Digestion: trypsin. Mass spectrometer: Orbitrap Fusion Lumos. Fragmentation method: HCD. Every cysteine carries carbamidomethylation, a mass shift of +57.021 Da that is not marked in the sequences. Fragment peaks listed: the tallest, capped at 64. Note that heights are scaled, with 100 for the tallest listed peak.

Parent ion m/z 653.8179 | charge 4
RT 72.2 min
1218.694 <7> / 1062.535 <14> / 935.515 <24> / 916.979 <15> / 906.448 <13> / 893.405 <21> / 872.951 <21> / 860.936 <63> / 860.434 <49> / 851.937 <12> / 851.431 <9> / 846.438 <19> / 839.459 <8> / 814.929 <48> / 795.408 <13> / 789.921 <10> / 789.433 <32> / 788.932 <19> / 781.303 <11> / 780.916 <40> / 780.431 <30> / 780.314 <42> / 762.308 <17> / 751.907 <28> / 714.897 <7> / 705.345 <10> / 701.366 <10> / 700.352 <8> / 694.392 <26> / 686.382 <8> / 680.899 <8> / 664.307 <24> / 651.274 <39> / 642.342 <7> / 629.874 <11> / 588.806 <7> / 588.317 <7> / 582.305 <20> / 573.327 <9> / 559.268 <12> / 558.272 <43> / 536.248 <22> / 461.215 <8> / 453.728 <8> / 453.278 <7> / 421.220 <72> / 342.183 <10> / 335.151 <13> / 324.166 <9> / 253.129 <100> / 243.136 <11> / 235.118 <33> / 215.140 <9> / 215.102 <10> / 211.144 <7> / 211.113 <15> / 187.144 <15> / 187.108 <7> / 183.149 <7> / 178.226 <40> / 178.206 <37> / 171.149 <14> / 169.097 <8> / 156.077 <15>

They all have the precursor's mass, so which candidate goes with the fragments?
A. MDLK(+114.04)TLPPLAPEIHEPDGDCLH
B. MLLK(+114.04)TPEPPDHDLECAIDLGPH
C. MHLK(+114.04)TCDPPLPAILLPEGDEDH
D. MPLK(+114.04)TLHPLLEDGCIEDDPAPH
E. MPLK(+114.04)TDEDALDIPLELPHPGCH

MPLK(+114.04)TLHPLLEDGCIEDDPAPH, option D.

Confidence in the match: 0.99
Peaks accounted for: {"156.08": "y1", "253.13": "y2", "324.17": "y3", "421.22": "y4", "211.11": "y4 2+", "536.25": "y5", "651.27": "y6", "780.31": "y7", "893.41": "y8", "342.18": "b3", "935.52": "b7", "573.33": "b9 2+", "629.87": "b10 2+", "694.39": "b11 2+", "751.91": "b12 2+", "860.43": "b14 2+", "916.98": "b15 2+", "235.12": "y2-H2O", "762.31": "y7-H2O", "851.43": "b14-H2O 2+", "169.10": "internal PA", "183.15": "internal PL-CO", "187.14": "internal TL-CO", "211.14": "internal PL", "215.14": "internal TL", "243.14": "internal LE", "851.94": "b14-H2O 2+ isotope", "860.94": "b14 2+ isotope"}